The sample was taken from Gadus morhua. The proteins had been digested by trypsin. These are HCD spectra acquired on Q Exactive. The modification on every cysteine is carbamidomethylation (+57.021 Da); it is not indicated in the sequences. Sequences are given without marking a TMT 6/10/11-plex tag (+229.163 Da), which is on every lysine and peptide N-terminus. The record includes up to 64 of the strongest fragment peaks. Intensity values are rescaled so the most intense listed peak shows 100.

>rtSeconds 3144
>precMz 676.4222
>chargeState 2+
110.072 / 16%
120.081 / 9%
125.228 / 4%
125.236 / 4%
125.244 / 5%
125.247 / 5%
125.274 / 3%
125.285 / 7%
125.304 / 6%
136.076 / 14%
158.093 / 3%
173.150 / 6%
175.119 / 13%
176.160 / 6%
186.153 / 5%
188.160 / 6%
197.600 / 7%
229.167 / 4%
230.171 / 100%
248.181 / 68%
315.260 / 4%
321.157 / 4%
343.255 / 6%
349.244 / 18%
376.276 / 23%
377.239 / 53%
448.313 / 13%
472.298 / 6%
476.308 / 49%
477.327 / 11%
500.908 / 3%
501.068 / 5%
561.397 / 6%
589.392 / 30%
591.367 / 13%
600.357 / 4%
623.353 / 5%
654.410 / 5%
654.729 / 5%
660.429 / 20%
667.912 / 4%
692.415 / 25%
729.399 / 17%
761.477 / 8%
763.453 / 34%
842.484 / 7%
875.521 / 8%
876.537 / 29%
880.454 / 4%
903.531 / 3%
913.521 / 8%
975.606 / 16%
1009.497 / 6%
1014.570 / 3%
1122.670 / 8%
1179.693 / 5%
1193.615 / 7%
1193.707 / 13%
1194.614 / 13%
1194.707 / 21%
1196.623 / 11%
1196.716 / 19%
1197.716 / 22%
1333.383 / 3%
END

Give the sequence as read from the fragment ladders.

Neutral mass 1350.830 Da (precursor m/z 676.4222, 2+).

The y series goes from the C-terminus, and its starting value is water plus a proton (19.018):
y1 376.276: +357.258 = K(+229.16)
y2 477.327: +101.051 = T
y3 591.367: +114.040 = N
y4 692.415: +101.048 = T
y5 763.453: +71.038 = A
y6 876.537: +113.084 = L/I
y7 975.606: +99.069 = V
Remaining mass between the last y ion and MH+: 376.23 = F with the terminal +229.16

Here is the b series, read from the N-terminus and starting from a proton (1.007):
b1 377.239: +376.232 = F with the terminal +229.16
b2 476.308: +99.069 = V
b3 589.392: +113.084 = L/I
b4 660.429: +71.037 = A
b5 761.477: +101.048 = T
b6 875.521: +114.044 = N
Taking water and the last b ion from MH+ leaves 458.31 = possibly K(+229.16) + T (order not shown)

Peptide match FVIATNTK; calc. mass 1350.828 Da. The mass differences alone cannot distinguish L from I.

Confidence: 0.99
Matched peaks: 376.276 -> y1, 477.327 -> y2, 591.367 -> y3, 692.415 -> y4, 763.453 -> y5, 876.537 -> y6, 975.606 -> y7, 377.239 -> b1, 476.308 -> b2, 589.392 -> b3, 660.429 -> b4, 761.477 -> b5, 875.521 -> b6, 349.244 -> a1, 448.313 -> a2, 561.397 -> a3, 667.912 -> prec-NH3++, 120.081 -> F immonium, 230.171 -> whole tag